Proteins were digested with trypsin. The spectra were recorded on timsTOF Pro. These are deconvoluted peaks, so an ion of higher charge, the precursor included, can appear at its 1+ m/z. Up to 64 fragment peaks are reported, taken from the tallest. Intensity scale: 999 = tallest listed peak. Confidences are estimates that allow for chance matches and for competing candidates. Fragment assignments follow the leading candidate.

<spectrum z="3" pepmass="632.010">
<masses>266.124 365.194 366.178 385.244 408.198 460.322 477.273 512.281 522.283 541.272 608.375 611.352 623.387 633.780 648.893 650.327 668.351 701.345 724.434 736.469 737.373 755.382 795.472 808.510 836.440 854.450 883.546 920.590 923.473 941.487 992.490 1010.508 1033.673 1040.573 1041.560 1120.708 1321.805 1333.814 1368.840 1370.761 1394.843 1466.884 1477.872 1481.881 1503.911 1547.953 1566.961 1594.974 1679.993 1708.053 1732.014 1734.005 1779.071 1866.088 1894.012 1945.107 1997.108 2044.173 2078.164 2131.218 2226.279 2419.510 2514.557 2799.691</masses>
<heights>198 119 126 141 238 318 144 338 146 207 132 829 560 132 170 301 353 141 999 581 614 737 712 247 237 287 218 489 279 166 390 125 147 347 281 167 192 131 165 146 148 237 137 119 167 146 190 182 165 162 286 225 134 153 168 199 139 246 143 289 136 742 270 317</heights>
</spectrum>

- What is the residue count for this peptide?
  Its length is 18 residues.

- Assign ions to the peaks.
  512.281 [y4], 611.352 [y5], 724.434 [y6], 795.472 [y7], 477.273 [y9++], 1040.573 [y10], 408.198 [b4], 668.351 [b6], 755.382 [b7], 854.450 [b8], 941.487 [b9], 737.373 [b7-H2O], 836.440 [b8-H2O], 923.473 [b9-H2O], 1010.508 [b10-H2O], 541.272 [b11-H2O++], 1894.012 [precursor], 366.178 [int(EVH)]

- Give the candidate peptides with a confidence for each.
  NVHGIFSVSSAALVEVHK - 0.99

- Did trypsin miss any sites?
  It has none.